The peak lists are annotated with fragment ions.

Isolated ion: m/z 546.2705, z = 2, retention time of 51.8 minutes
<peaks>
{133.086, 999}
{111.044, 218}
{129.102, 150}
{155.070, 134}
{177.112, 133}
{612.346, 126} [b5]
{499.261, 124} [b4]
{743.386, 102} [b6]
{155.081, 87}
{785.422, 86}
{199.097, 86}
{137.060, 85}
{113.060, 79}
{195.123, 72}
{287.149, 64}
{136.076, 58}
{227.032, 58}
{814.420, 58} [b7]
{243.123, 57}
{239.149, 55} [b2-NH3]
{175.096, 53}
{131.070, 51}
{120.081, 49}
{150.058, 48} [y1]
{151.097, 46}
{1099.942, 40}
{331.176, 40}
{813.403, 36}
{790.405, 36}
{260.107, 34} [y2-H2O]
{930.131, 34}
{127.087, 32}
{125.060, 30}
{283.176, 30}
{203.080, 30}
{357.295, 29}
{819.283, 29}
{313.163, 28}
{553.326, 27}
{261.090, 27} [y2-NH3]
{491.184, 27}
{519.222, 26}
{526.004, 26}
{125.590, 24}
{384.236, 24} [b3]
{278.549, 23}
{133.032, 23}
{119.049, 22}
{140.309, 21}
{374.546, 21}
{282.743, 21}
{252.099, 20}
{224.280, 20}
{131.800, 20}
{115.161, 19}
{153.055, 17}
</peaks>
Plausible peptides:
* RVQDLMAQM [90%]
Modifications: none
Chemical formula: C44H78N14O14S2
Theoretical neutral mass: 1090.5263 Da
Precursor error: +0.1 ppm
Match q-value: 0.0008
Protein match: Caprin-1 (CAPRIN1, Q14444)
Location: 358-366
Order not shown by the fragments: R1-Q3

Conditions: The specimen is from Homo sapiens. Sample conditions: material: lung tumor tissue; clinical group: non-small cell lung carcinoma; extract: MHC class I immunoprecipitation (W6/32), eluted peptides. Digestion: none; peptides measured without protease treatment. Measured on orbitrap.